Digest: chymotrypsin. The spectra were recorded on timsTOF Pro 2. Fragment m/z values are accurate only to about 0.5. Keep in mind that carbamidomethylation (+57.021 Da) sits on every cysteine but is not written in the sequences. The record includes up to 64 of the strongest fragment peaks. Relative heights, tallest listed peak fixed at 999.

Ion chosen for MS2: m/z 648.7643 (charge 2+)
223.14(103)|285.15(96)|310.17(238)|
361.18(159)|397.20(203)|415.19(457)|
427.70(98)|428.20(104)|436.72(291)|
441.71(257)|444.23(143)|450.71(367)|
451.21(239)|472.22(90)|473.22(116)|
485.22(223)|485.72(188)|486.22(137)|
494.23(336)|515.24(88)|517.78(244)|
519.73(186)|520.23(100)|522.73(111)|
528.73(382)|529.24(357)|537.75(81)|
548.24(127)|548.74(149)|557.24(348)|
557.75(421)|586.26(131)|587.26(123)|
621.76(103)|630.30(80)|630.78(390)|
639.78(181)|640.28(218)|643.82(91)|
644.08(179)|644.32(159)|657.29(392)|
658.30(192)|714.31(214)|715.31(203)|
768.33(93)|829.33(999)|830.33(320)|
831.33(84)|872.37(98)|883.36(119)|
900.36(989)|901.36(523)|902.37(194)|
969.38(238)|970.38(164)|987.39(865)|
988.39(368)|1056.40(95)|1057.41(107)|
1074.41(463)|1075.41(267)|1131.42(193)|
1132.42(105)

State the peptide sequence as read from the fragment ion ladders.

The precursor has m/z 648.7643 and charge 2+, which gives a neutral mass of 1295.514 Da.

y ladder from the C-terminus, baseline water + proton = 19.018:
y2 223.14: +204.12 = perhaps F + G, or G + M(+15.99) (order unknown)
y3 310.17: +87.03 = S
y4 397.20: +87.03 = S
y(n) 640.28: +243.08 = perhaps D + K/Q, or E + N, or G + W, or R + S (order unknown)
y(n) 768.33: +128.05 = perhaps K/Q, or A + G (order unknown)
y(n) 988.39: +220.06 = perhaps G + Y (order unknown)
Remainder from the last y ion to MH+: 308.13 = a gap, not read here

For the b series, read from the N-terminus and start from a proton (1.007):
b(n) 472.22: +471.21 = a gap, not read here
b(n) 529.24: +57.02 = G
b(n) 586.26: +57.02 = G
b(n) 657.29: +71.03 = A
b(n) 714.31: +57.02 = G
b(n) 829.33: +115.02 = D
b(n) 900.36: +71.03 = A
b(n) 987.39: +87.03 = S
b(n) 1074.41: +87.02 = S
b(n) 1131.42: +57.01 = G
Last b ion to MH+ minus water: 147.09 = F

From b 472.22, y 988.39 and the neutral mass: 163.08 = Y

The steps fix <308.13>YGGAGDASSGF, where a mass stands for residues that they leave open.

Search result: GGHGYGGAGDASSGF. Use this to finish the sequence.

The gap of 308.13 is GGHG, calculated 308.123.
Peptide mass: 1295.517 Da (calculated).

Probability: 0.99
Marked peaks: y2 = 223.14; y3 = 310.17; y4 = 397.20; b10^2 = 415.19; a5 = 444.23; b11^2 = 450.71; b5 = 472.22; b12^2 = 494.23; b6 = 529.24; b7 = 586.26; parent-H2O^2 = 639.78; y7 = 640.28; b8 = 657.29; b8 iso1 = 658.30; b9 = 714.31; y9 = 768.33; b10 = 829.33; b10 iso1 = 830.33; a11 = 872.37; b11 = 900.36; b11 iso1 = 901.36; b12-H2O = 969.38; b12 = 987.39; y11 = 988.39; b13-H2O = 1056.40; b13 = 1074.41; b13 iso1 = 1075.41; b14 = 1131.42; b14 iso1 = 1132.42